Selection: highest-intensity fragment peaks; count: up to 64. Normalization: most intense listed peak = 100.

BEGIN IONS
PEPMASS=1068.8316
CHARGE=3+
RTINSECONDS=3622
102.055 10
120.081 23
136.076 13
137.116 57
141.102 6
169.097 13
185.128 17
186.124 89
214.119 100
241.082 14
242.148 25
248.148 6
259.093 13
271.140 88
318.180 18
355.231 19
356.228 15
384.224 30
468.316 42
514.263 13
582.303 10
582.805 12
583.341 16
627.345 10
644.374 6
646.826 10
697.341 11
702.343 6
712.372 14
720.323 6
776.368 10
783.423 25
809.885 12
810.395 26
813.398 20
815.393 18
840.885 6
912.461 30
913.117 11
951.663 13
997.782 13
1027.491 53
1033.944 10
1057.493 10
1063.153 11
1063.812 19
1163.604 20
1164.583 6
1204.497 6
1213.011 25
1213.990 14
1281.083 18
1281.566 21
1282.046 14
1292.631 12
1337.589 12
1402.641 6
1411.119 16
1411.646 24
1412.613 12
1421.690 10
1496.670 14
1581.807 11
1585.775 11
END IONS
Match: NVGIFLK[+8.0142]NEDEEEEEEEK[+8.0142]DEAEDLLGR[+10.0083]
Confidence: 0.99
Modifications: a heavy SILAC label on K7, a heavy SILAC label on K18 and a heavy SILAC label on R27
Theoretical neutral mass: 3203.4840 Da
Precursor mass error: -3.4 ppm
Cleavages seen: 18 of 26
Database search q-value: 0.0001
Source protein: FACT complex subunit SPT16 (SUPT16H, Q9Y5B9)
Organism: Homo sapiens
What each peak is: 185.128 (y1), 242.148 (y2), 355.231 (y3), 468.316 (y4), 583.341 (y5), 783.423 (y7), 912.461 (y8), 1027.491 (y9), 1163.604 (y10), 582.303 (y10²⁺), 1292.631 (y11), 646.826 (y11²⁺), 1421.690 (y12), 1033.944 (y17²⁺), 1213.011 (y20²⁺), 1337.589 (y22²⁺), 1411.119 (y23²⁺), 214.119 (b2), 271.140 (b3), 384.224 (b4), 644.374 (b6), 702.343 (y12-H2O²⁺), 1204.497 (y20-NH3²⁺), 1402.641 (y23-NH3²⁺), 514.263 (b5-NH3), 627.345 (b6-NH3), 186.124 (a2), 356.228 (a4), 1063.153 (prec-NH3³⁺), 241.082 (int(EE-H2O)), 259.093 (int(EE)), 318.180 (int(GIF)), 102.055 (immonium E), 120.081 (immonium F), 582.805 (y10²⁺ iso1)

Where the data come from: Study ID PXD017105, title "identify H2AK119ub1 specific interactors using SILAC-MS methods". Species of origin: Homo sapiens. Sample details: strain: HEK293T; material: nuclear extract pull-down; extract: mononucleosome pull-down, in-gel digest; bait: H2AK119ub1 mononucleosome and unmodified H2A mononucleosome mixed. Protein digestion was performed with trypsin. These are HCD spectra acquired on Q Exactive.